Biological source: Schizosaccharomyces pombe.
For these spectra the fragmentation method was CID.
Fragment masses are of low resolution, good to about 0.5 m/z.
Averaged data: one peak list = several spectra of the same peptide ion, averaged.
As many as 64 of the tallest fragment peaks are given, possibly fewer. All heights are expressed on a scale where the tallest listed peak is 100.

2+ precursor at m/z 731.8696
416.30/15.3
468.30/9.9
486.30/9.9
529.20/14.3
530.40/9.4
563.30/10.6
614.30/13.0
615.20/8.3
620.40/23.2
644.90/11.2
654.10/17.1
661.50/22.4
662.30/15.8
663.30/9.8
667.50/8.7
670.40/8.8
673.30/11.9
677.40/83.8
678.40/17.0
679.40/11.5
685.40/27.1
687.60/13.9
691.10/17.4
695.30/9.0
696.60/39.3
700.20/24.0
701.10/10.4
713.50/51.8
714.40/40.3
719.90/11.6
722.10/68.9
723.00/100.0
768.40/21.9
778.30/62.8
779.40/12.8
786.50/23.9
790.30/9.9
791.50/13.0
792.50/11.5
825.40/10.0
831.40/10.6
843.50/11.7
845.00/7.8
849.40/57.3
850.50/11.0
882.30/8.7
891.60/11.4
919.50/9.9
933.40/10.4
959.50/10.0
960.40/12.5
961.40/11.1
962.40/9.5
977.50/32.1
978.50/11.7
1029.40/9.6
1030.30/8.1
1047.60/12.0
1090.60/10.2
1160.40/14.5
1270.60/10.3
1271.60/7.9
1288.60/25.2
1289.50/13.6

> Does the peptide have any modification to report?
Yes, it bears oxidation on M11.

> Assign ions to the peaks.
mz,ion
416.30,y3
563.30,y4
620.40,y5
677.40,y6
778.30,y7
849.40,y8
977.50,y9
1090.60,y10
486.30,b5
614.30,b6
685.40,b7
786.50,b8
843.50,b9
1047.60,b11
1288.60,b13
831.40,y8-H2O
959.50,y9-H2O
468.30,b5-H2O
768.40,b8-H2O
825.40,b9-H2O
1029.40,b11-H2O
1270.60,b13-H2O
723.00,prec-H2O²⁺
678.40,y6 isotope
779.40,y7 isotope
850.50,y8 isotope
978.50,y9 isotope
1289.50,b13 isotope

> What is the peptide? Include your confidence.
GVSELQATGGM(ox)LQR (99%)

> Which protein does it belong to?
Pre-mRNA-splicing factor prp1 (prp1, Q12381), residues 460 to 473.